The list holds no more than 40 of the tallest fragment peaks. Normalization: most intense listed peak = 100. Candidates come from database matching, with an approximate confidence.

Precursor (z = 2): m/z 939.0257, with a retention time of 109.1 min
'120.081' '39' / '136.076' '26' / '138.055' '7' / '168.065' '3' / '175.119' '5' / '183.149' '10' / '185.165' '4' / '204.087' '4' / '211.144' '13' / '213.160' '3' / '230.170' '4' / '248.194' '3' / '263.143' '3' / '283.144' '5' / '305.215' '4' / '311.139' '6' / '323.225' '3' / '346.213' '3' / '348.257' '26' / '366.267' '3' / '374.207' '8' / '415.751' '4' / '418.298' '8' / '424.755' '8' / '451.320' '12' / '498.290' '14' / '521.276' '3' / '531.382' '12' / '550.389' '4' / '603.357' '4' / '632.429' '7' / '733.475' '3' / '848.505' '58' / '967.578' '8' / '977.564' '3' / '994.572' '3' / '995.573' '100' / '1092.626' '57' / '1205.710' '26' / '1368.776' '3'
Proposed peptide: (tmtpro)-IITTDFPLYFVIM, near certain, 99%
Modifications: a TMTpro tag on the N-terminus
Elemental formula: C86[13C]7H142N14[15N]2O22S
Calculated mass: 1876.0381 Da
Precursor error: -0.7 ppm
From protein: Ankyrin 1 (Ank1, A0A8I5ZJ94)
Residues: 1095-1107
Organism: Rattus norvegicus
Precursor neutral mass: 1876.037 Da
Peptide ends: one end was not made by the enzyme
Fragment annotation: 120.081 F immonium, 136.076 Y immonium, 183.149 PL-CO internal, 185.165 VI-CO internal, 211.144 PL internal, 213.160 VI internal, 263.143 y2, 283.144 YF-CO internal, 305.215 whole tag, 311.139 YF internal, 374.207 PLY internal, 418.298 b1, 521.276 FPLY internal, 531.382 b2, 632.429 b3, 733.475 b4, 848.505 b5, 967.578 a6, 977.564 b6-H2O, 995.573 b6, 1092.626 b7, 1205.710 b8, 1368.776 b9

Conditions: This sample is of Rattus norvegicus origin. The sample: material: hippocampus; time: young adult (8 weeks old at start); tmt mix: ethanol gavage and water gavage rats; fraction: 20. Protease: trypsin. Recorded on Q Exactive HF.